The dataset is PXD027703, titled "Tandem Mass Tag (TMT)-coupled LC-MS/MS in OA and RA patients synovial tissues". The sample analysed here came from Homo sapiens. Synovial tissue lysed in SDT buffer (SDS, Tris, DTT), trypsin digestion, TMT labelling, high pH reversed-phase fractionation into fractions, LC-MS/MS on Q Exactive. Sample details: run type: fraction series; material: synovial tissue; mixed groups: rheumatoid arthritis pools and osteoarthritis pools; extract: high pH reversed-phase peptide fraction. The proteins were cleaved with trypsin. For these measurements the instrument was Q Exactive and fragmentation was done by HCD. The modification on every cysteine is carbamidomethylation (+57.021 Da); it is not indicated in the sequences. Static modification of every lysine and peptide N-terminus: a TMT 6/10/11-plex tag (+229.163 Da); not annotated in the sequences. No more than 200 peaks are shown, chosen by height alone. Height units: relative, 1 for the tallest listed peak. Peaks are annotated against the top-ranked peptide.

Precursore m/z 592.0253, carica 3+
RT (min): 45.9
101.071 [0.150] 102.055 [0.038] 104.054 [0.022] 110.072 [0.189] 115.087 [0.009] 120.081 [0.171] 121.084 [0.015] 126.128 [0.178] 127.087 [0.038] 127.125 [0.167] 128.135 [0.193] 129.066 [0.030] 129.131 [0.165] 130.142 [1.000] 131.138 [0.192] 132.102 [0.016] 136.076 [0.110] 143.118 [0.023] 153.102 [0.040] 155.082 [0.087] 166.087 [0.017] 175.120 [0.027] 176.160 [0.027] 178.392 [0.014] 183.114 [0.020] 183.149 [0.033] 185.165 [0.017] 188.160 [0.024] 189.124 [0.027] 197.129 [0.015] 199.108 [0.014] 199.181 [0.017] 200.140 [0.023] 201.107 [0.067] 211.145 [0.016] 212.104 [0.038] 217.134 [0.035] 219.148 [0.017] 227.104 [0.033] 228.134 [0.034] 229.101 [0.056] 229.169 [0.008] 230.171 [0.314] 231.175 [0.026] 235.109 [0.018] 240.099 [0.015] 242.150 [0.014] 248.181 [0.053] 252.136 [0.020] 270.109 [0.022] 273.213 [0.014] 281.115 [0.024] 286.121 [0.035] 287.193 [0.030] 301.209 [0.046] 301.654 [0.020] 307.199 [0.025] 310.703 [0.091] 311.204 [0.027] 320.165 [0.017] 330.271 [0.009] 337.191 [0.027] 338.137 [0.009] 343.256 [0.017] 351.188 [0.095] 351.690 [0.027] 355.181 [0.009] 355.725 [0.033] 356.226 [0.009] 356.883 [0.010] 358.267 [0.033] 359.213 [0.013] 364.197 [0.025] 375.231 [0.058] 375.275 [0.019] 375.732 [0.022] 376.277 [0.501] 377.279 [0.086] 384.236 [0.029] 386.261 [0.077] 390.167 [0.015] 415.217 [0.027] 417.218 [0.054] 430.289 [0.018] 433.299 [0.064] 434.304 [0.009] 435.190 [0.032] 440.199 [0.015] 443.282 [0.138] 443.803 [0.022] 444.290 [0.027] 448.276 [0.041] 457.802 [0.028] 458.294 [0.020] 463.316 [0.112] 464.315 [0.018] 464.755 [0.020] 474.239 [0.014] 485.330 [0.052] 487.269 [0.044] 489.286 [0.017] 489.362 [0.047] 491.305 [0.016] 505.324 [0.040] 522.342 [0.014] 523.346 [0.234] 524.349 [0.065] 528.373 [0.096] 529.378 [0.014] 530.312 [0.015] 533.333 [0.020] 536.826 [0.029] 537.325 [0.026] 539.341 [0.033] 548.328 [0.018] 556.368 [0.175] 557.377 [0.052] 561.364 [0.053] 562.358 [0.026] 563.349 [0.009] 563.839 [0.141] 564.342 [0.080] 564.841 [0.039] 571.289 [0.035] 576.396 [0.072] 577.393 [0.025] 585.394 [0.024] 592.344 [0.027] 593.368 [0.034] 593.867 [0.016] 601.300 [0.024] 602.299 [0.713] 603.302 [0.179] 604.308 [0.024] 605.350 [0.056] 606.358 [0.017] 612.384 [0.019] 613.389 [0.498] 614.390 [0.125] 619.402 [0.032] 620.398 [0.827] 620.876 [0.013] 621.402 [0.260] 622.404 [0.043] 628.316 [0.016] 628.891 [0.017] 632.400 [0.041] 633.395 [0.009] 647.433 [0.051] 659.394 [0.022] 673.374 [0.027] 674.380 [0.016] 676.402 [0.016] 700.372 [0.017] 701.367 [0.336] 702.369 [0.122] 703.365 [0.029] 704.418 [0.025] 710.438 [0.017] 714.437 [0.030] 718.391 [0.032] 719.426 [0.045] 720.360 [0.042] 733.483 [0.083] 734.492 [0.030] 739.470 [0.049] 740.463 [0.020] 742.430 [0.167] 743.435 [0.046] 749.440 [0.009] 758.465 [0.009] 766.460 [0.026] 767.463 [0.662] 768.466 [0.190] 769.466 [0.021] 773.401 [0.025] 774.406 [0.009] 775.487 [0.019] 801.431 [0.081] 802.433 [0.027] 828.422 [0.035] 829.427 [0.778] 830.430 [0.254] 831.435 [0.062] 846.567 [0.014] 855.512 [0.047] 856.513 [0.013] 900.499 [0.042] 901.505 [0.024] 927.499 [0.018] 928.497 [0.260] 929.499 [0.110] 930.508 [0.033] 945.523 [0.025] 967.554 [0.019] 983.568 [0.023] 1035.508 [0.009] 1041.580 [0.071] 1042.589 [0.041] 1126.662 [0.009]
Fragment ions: 376.277 y1 | 523.346 y2 | 620.398 y3 | 310.703 y3^2 | 733.483 y4 | 846.567 y5 | 301.209 b1 | 487.269 b3 | 602.299 b4 | 701.367 b5 | 829.427 b6 | 928.497 b7 | 1041.580 b8 | 358.267 y1-18 | 273.213 a1 | 673.374 a5 | 801.431 a6 | 900.499 a7 | 183.149 int. IP-28 | 200.140 int. VQ-28 | 211.145 int. IP | 228.134 int. VQ | 101.071 imm(Q) | 102.055 imm(E) | 120.081 imm(F) | 230.171 intact tag | 126.128 tag reporter | 127.125 tag reporter | 128.135 tag reporter | 129.131 tag reporter | 130.142 tag reporter | 131.138 tag reporter | 121.084 imm(F) iso1 | 231.175 intact tag iso1 | 311.204 y3^2 iso1 | 377.279 y1 iso1 | 524.349 y2 iso1 | 603.302 b4 iso1 | 604.308 b4 iso2 | 621.402 y3 iso1 | 622.404 y3 iso2 | 674.380 a5 iso1 | 702.369 b5 iso1 | 734.492 y4 iso1 | 802.433 a6 iso1 | 830.430 b6 iso1 | 831.435 b6 iso2 | 901.505 a7 iso1 | 929.499 b7 iso1 | 930.508 b7 iso2 | 1042.589 b8 iso1
First choice: AGEDVQVLIPFK
Reliability: near certain
Modifications: only the fixed ones; Elemental formula: C77[13C]8H138N16[15N]2O22; Precursor mass error: +5.5 ppm; Intensity explained: 57%; Protein match: Titin (TTN, Q8WZ42); Protein positions: 28212-28223; Taxon: Homo sapiens; Observed mass: 1773.054 Da; Stretches of unproven order: G2-E3